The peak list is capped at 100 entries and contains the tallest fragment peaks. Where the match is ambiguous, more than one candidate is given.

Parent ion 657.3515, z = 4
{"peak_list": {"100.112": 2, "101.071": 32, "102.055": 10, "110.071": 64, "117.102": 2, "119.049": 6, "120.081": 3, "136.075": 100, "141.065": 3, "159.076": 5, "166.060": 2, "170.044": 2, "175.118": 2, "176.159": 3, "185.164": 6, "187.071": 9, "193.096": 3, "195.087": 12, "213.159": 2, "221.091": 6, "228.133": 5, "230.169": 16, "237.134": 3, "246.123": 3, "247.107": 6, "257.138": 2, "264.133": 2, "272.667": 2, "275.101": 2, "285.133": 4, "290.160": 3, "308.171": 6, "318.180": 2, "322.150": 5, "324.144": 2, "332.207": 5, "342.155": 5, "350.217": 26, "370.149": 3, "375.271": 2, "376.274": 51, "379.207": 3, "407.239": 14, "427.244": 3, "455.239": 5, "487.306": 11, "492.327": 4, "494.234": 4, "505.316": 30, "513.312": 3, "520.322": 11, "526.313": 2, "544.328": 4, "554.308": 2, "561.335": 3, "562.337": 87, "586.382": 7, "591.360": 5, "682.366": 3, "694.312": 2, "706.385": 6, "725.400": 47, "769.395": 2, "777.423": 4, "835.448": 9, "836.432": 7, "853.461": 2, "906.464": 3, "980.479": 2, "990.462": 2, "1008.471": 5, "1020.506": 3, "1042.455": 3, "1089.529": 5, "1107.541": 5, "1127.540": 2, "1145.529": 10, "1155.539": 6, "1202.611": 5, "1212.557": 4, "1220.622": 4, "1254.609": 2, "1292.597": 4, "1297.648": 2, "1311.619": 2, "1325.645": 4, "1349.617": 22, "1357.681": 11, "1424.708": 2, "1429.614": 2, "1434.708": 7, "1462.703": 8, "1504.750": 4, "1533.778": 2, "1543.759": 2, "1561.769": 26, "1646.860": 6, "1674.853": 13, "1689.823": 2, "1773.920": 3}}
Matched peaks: Q immonium (101.071); E immonium (102.055); H immonium (110.071); F immonium (120.081); Y immonium (136.075); int AD-CO (159.076); a2 (185.164); int AD (187.071); int YG-CO (193.096); int HG (195.087); b2 (213.159); int YG (221.091); int VQ (228.133); intact tag (230.169); int VH (237.134); int HF-CO (257.138); y3-H2O++ (272.667); int HF (285.133); int HGI (308.171); int FGL (318.180); b3-H2O (332.207); int HFG (342.155); b3 (350.217); y1 (376.274); int HGIA (379.207); b4 (407.239); int IHFG (455.239); y2-H2O (487.306); a5 (492.327); y2 (505.316); b5 (520.322); y3-H2O (544.328); y3 (562.337); b6 (591.360); b7 (706.385); y4 (725.400); b8 (777.423); y5-H2O (835.448); y5-NH3 (836.432); y5 (853.461); b9 (906.464); b10 (1020.506); b11-H2O (1089.529); b11 (1107.541); b12-H2O (1202.611); b12 (1220.622); b13 (1357.681); b14 (1504.750); a15 (1533.778); b15-H2O (1543.759); b15 (1561.769); a16 (1646.860); b16 (1674.853); b17 (1773.920)
Call: IVHGIADAENSIHFGLVQYGEK[TMT6plex] (confident)
Modifications: a TMT 6/10/11-plex tag on K22; Molecular formula: C116[13C]4H185N30[15N]O35; Mass error: +0.6 ppm; Cleavages seen: 20 of 21; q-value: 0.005; Precursor neutral mass: 2625.377 Da; Residues whose order the peaks leave open: I1-V2

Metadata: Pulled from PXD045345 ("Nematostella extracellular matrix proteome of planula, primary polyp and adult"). The biological material was derived from Nematostella vectensis. Sample conditions: material: decellularized mesoglea (extracellular matrix). Enzymatic digestion was performed using trypsin. Acquired on Q Exactive.